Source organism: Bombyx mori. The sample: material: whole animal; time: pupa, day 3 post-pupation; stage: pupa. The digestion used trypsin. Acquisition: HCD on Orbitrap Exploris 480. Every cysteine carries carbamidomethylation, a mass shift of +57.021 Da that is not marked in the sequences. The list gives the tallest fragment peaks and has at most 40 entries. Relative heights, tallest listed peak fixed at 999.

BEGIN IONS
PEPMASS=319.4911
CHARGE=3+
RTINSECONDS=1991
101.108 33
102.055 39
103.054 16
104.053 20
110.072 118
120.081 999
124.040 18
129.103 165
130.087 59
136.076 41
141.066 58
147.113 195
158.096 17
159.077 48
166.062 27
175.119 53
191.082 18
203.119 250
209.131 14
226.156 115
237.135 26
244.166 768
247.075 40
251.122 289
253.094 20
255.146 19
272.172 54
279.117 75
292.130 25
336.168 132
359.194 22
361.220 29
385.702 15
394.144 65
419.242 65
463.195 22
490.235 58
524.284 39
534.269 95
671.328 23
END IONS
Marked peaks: 120.08 imm F; 336.17 y5(2+); 110.07 imm H; 534.27 y4; 419.24 y3; 272.17 y2; 175.12 y1; 159.08 a2; 102.06 imm E; 671.33 y5; 255.15 y2-NH3; 385.70 y6(2+)
Best candidate: GEVHDFPR
Chance of being right: 99%
Calculated monoisotopic mass: 955.4512 Da
Precursor mass error: +0.3 ppm
Share of listed intensity explained: 40%
Order not fixed by the main ion series: G1-E2